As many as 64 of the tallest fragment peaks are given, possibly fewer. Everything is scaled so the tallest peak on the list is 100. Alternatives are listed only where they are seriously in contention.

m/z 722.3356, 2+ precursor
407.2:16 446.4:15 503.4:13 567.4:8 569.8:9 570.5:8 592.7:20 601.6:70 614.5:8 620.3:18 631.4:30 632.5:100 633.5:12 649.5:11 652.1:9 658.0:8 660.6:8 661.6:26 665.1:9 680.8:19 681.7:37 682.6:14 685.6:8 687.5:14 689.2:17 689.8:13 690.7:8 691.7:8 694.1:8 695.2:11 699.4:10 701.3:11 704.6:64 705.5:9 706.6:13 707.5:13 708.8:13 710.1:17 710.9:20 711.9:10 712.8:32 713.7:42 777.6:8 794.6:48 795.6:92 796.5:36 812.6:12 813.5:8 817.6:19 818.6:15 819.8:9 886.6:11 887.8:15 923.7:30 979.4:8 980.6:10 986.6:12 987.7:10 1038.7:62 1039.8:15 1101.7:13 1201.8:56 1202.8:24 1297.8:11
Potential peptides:
1. EIYDQYGEDALK	0.50
2. EIYDQYGEEGLK	0.40
Measured neutral mass: 1442.657 Da
Explained peaks for the first candidate:
407.2 16 ?
446.4 15 y4
503.4 13 b4-18
567.4 8 ?
569.8 9 ?
570.5 8 ?
592.7 20 ?
601.6 70 y10^2
614.5 8 y6-18
620.3 18 ?
631.4 30 b5-18
632.5 100 y6
633.5 12 y6 M+1
649.5 11 b5
652.1 9 ?
658.0 8 y11^2
660.6 8 ?
661.6 26 ?
665.1 9 ?
680.8 19 ?
681.7 37 ?
682.6 14 ?
685.6 8 ?
687.5 14 ?
689.2 17 ?
689.8 13 ?
690.7 8 ?
691.7 8 ?
694.1 8 ?
695.2 11 ?
699.4 10 ?
701.3 11 ?
704.6 64 ?
705.5 9 ?
706.6 13 ?
707.5 13 ?
708.8 13 ?
710.1 17 ?
710.9 20 ?
711.9 10 ?
712.8 32 ?
713.7 42 precursor-18^2
777.6 8 ?
794.6 48 b6-18
795.6 92 y7
796.5 36 y7 M+1
812.6 12 b6
813.5 8 b6 M+1
817.6 19 ?
818.6 15 ?
819.8 9 ?
886.6 11 ?
887.8 15 ?
923.7 30 y8
979.4 8 ?
980.6 10 b8-18
986.6 12 ?
987.7 10 ?
1038.7 62 y9
1039.8 15 y9 M+1
1101.7 13 ?
1201.8 56 y10
1202.8 24 y10 M+1
1297.8 11 b11 or y11-17

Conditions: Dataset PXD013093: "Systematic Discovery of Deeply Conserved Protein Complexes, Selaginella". Sampled organism(s): Selaginella moellendorffii. Conditions of this sample: run type: fraction series; material: green tissue; extract: native protein extract, size exclusion chromatography; fraction: SEC fraction 06. The peptides result from digestion with trypsin. The experiment used Orbitrap Fusion Lumos as its mass spectrometer. MS2 resolution: low (0.5 m/z tolerance).